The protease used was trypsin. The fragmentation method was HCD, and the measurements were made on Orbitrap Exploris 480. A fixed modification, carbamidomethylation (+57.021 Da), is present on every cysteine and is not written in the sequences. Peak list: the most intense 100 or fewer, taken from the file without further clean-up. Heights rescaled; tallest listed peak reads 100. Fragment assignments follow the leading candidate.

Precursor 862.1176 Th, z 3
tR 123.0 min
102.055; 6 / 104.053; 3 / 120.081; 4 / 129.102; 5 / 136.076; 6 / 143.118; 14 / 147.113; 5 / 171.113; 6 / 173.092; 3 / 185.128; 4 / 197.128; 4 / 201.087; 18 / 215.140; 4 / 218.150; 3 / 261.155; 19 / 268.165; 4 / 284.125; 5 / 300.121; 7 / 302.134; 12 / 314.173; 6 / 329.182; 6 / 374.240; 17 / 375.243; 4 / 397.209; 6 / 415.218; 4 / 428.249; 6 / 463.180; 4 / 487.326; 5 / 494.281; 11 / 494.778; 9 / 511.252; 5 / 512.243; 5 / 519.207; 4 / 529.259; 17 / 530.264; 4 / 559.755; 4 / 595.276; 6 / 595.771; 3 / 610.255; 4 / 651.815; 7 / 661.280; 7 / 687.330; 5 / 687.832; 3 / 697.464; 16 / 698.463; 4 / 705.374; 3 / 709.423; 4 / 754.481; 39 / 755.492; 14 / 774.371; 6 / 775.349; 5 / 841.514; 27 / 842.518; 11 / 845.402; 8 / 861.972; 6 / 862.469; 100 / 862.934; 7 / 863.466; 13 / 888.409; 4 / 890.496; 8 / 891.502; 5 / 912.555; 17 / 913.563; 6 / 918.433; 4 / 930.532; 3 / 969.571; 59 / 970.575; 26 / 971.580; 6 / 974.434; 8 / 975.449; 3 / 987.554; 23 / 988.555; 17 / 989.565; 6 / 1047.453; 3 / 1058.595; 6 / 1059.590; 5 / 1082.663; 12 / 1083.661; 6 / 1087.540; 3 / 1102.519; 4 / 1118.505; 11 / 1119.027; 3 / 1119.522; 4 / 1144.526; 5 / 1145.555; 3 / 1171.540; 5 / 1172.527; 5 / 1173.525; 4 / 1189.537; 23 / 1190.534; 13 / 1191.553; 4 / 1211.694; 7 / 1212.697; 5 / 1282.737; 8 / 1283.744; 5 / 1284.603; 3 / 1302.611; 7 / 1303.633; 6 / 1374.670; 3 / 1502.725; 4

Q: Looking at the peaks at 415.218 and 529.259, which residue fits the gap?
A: A difference of 114.041 is observed; it matches asparagine (N), residue mass 114.043.

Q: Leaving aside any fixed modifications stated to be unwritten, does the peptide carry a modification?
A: Nope.

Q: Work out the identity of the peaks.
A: 969.571 is y11, 754.481 is y8, 841.514 is y9, 970.575 is y11 M+1, 1189.537 is b11, 261.155 is y3, 201.087 is b2, 529.259 is b5, 912.555 is y10, 374.240 is y4, 697.464 is y7, 143.118 is internal-LG-CO, 1190.534 is b11 M+1, 1082.663 is y12, 302.134 is b3, 842.518 is y9 M+1, 1118.505 is b10, 1282.737 is y14, 1211.694 is y13, 661.280 is internal-PEYEAA, 1302.611 is b12, 171.113 is internal-LG, 913.563 is y10 M+1, 314.173 is internal-IAE, 971.580 is y11 M+2, 102.055 is immonium E, 329.182 is internal-TLN, 1083.661 is y12 M+1, 397.209 is b4-H2O, 136.076 is immonium Y, 1171.540 is b11-H2O, 1283.744 is y14 M+1, 487.326 is y5, 1172.527 is b11-NH3, 511.252 is b5-H2O, 1212.697 is y13 M+1, 147.113 is y1, 512.243 is b5-NH3, 129.102 is y1-H2O, 284.125 is b3-H2O, 530.264 is b5 M+1, 918.433 is b8, 215.140 is internal-TL, 197.128 is internal-TL-H2O, 185.128 is internal-AI, 415.218 is b4, 698.463 is y7 M+1, 375.243 is y4 M+1, 519.207 is internal-PEYE, 1173.525 is b11-NH3 M+1, 1502.725 is b14, 268.165 is internal-GPL, 1284.603 is b12-H2O, 1047.453 is b9, 173.092 is a2

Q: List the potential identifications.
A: {"AETLNPEYEAAIAELGASGPLIIGGK": "99%"}

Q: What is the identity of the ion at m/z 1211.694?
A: The ion y13 accounts for m/z 1211.694: the last 13 residues (ELGASGPLIIGGK), charge 1+.

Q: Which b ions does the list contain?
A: b2, b3, b4, b5, b8, b9, b10, b11, b12 and b14.

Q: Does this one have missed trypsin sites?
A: There are none.

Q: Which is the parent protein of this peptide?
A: KANL3/Tex30 alpha/beta hydrolase-like domain-containing protein (pRL110093, Q1M6U4, Rhizobium johnstonii), residues 69 to 94; it is shared, with other genes numbering 10.